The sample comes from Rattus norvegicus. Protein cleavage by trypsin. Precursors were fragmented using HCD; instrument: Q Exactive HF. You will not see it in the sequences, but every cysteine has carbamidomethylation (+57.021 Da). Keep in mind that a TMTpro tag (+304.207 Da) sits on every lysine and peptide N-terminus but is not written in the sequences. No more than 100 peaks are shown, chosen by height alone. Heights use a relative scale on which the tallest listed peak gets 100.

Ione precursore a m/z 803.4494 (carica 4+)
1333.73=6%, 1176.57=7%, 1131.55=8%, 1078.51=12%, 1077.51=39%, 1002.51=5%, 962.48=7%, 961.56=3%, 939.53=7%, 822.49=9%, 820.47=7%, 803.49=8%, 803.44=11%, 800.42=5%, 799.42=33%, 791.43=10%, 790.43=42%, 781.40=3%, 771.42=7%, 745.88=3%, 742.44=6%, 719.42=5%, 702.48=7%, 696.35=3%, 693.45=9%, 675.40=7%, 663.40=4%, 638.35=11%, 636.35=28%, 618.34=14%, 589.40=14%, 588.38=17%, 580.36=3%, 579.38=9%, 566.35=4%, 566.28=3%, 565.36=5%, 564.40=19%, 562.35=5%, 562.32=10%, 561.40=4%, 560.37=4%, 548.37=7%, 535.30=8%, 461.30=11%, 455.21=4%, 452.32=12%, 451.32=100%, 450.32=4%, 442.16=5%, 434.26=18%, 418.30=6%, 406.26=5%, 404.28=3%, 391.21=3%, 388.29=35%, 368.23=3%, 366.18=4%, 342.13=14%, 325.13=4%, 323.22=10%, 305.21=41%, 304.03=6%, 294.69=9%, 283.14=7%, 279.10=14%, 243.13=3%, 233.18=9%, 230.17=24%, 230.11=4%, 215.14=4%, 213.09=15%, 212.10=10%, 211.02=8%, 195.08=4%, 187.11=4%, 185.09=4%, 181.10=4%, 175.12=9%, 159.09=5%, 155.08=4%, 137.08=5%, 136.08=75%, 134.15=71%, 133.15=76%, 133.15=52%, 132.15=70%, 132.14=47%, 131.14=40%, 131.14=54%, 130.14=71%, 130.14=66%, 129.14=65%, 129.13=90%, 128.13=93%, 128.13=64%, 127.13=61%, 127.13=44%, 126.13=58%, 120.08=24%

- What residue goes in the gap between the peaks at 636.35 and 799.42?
  Gap of 163.07 observed, consistent with residue mass 163.06 for tyrosine (Y).

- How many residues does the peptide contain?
  Number of residues: 20.

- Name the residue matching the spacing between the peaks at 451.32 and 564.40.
  The difference is 113.08, which corresponds to leucine or isoleucine (L/I), residue mass 113.08.

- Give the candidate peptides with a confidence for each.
  1. ETTYYDVLGVKPNATQEELK | very high, 99%

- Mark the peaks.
  reporter ion = 126.13, reporter ion = 127.13, reporter ion = 127.13, reporter ion = 128.13, reporter ion = 128.13, reporter ion = 129.13, reporter ion = 129.14, reporter ion = 130.14, reporter ion = 130.14, reporter ion = 131.14, reporter ion = 131.14, reporter ion = 132.14, reporter ion = 132.15, reporter ion = 133.15, reporter ion = 133.15, reporter ion = 134.15, imm. Y = 136.08, imm. Y isotope = 137.08, PN internal = 212.10, EL-CO internal = 215.14, TQ internal = 230.11, EL internal = 243.13, YD internal = 279.10, PNA internal = 283.14, tag ion = 305.21, a1 = 406.26, b1 = 434.26, YYD internal = 442.16, y1 = 451.32, y1 isotope = 452.32, b2 = 535.30, y2 = 564.40, GVK internal = 589.40, b3-H2O = 618.34, b3 = 636.35, y3 = 693.45, LGVK internal = 702.48, a4 = 771.42, b4-H2O = 781.40, b4 = 799.42, b4 isotope = 800.42, y4 = 822.49, b11++ = 939.53, y12++ = 961.56, b5 = 962.48, b6 = 1077.51, b6 isotope = 1078.51, b7 = 1176.57, y9 = 1333.73